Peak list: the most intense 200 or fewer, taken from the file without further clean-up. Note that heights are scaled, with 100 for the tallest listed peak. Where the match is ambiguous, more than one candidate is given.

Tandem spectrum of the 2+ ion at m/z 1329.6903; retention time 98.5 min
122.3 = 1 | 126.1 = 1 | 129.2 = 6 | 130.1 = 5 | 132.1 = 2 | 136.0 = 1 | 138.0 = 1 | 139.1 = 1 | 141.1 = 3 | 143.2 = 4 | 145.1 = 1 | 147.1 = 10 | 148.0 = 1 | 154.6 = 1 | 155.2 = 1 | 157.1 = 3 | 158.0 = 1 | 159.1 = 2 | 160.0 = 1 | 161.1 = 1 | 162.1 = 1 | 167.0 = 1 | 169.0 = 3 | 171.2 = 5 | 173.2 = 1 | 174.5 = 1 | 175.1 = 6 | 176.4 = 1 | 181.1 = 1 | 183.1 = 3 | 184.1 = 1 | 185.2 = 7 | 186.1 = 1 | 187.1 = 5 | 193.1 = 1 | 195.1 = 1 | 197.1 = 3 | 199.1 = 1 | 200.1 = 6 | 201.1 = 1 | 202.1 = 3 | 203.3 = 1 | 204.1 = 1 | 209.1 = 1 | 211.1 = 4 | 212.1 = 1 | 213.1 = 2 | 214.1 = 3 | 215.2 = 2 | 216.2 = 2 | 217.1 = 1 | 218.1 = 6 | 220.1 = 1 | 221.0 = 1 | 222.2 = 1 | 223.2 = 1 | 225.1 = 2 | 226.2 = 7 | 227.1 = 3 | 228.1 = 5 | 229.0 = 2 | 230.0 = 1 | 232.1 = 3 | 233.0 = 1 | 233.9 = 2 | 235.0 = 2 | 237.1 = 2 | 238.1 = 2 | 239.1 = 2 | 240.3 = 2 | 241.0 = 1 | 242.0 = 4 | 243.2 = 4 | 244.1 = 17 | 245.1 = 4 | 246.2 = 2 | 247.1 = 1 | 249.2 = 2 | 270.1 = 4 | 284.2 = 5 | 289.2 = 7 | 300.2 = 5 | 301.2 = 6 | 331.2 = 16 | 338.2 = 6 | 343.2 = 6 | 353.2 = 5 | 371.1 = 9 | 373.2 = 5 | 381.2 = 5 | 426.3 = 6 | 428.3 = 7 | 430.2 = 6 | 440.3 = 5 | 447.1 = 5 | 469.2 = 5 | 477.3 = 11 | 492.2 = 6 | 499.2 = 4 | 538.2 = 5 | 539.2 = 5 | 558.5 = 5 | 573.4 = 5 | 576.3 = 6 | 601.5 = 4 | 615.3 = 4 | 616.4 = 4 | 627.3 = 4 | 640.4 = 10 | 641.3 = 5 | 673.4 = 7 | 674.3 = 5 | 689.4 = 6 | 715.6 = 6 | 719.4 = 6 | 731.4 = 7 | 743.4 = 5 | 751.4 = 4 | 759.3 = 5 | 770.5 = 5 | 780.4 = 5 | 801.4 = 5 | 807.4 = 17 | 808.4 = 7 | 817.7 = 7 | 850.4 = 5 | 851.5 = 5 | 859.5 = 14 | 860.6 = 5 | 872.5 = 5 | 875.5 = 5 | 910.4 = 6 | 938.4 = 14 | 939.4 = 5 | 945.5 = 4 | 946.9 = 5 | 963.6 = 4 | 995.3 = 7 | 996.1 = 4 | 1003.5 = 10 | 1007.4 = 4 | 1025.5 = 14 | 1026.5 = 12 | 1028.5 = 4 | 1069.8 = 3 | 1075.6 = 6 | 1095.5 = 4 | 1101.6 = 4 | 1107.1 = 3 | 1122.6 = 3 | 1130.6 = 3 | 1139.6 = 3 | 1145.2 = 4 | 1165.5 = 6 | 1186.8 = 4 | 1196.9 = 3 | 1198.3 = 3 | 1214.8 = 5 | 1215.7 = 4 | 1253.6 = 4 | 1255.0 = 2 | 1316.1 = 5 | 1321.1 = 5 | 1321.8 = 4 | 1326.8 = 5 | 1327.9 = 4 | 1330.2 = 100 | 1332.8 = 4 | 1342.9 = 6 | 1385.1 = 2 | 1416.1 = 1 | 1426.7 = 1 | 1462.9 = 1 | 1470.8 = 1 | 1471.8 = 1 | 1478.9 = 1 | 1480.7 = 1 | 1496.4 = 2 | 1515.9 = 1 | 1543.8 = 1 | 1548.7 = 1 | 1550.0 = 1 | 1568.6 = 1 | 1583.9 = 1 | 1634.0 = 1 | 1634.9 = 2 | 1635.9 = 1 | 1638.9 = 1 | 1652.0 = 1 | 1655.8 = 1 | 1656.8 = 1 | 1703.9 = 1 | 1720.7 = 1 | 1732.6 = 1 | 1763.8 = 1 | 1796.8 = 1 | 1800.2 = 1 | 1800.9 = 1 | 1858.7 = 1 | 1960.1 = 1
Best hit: RLQIEFSQVIQQITDGEGGEVSPK
Certainty: near certain, 99%
Formula: C115H188N32O40 | Theoretical neutral mass: 2657.3661 Da | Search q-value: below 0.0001 | From protein: 2-isopropylmalate synthase (leuA, I7GGA0) | Protein's organism: Mycolicibacterium smegmatis | Neutral mass: 2657.366 Da | Residues whose order the peaks leave open: R1-L2, Q3-E5, F6-V9, T14-D15, G16-E17, G19-E20
Assigned peaks: 129.2 is a1, 147.1 is y1, 226.2 is y2-H2O, 244.1 is y2, 270.1 is b2, 331.2 is y3, 381.2 is b3-NH3, 430.2 is y4, 616.4 is y6, 640.4 is b5, 641.3 is b5 isotope, 673.4 is y7, 859.5 is y9, 860.6 is y9 isotope, 1075.6 is y11, 1101.6 is b9, 1186.8 is a10, 1214.8 is b10, 1215.7 is b10 isotope, 1321.1 is precursor-H2O^2+, 1342.9 is b11, 1426.7 is y14-H2O, 1470.8 is b12, 1471.8 is b12 isotope, 1583.9 is b13, 1638.9 is y16-H2O

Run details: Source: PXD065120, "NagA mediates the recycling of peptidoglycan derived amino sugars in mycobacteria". The sample material stems from Mycolicibacterium smegmatis. Sample conditions: material: whole cells; medium: Middlebrook 7H9; time: mid-exponential phase (OD600 0.8); genotype: wild type. Digestion was done with trypsin. MS instrument: Orbitrap Fusion. Fragment masses are of low resolution, good to about 0.5 m/z.